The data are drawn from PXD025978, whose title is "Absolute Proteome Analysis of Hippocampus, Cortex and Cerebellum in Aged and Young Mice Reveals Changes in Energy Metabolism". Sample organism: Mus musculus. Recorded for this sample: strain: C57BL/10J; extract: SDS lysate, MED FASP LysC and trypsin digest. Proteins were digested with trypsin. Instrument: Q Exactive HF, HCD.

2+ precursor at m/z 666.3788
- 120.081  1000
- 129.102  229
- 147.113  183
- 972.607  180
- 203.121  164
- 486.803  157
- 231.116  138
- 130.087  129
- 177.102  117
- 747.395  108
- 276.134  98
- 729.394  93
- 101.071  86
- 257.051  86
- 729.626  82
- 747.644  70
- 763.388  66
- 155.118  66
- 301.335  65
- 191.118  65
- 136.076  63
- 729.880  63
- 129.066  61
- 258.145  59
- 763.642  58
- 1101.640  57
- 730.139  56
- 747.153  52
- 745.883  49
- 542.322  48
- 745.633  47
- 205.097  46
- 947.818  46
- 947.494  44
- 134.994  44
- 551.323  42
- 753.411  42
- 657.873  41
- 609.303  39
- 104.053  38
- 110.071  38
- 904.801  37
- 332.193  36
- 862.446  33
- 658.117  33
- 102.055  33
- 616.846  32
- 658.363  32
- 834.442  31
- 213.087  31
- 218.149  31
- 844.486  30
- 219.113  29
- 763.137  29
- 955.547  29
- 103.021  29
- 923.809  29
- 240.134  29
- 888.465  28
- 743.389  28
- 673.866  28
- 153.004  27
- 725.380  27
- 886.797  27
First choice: VMEPLFRQLAK (secure, 99%)
Modifications: none
Chemical formula: C61H102N16O15S
Share of listed intensity explained: 48%
Bonds covered: 5 of 10
Protein match: Serine/threonine-protein phosphatase 2A 56 kDa regulatory subunit (Ppp2r5d, Q7TNL5)
Protein's organism: Mus musculus
Precursor neutral mass: 1330.743 Da
Order taken from the database: P4-L9
Peak identities:
101.071 Q immonium
102.055 E immonium
104.053 M immonium
120.081 F immonium
129.102 y1-H2O
130.087 y1-NH3
147.113 y1
203.121 a2
218.149 y2
231.116 b2
486.803 y8^2
542.322 y9-H2O^2
551.323 y9^2
616.846 y10^2
1101.640 y9